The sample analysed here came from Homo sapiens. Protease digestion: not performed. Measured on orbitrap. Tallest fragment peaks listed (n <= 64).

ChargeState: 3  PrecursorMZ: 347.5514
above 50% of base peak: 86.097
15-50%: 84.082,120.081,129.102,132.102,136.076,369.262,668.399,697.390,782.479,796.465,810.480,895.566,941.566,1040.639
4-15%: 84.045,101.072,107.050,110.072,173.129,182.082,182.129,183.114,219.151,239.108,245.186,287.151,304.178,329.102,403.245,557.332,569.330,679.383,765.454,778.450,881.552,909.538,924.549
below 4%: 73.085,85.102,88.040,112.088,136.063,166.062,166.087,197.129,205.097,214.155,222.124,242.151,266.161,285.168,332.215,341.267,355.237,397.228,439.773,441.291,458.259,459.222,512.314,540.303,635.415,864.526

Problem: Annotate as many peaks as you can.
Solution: y1 +L 132.102, y2 +L 245.186, y7 941.566, b3 +VFR 403.245, b4 +H 540.303, b5 +K 668.399, b6 +Q 796.465, b7 +L 909.538, y3-H2O 355.237, y7-NH3 924.549, b6-H2O 778.450, a2 219.151, a7 881.552, parent 1040.639, int(QL-CO) 214.155, int(QL) 242.151, int(HK) 266.161, int(FR) 304.178, int(FRHK) 569.330, Q-NH3 immonium 84.045, K-NH3 immonium 84.082, L/I immonium 86.097, Q immonium 101.072, H immonium 110.072, R-NH3 immonium 112.088, F immonium 120.081

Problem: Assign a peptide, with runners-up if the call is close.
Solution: VFRHKQLL (very high)

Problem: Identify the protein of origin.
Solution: Putative RRN3-like protein RRN3P1 (RRN3P1, Q2M238), residues 93 to 100; number of other genes with the same peptide: 1.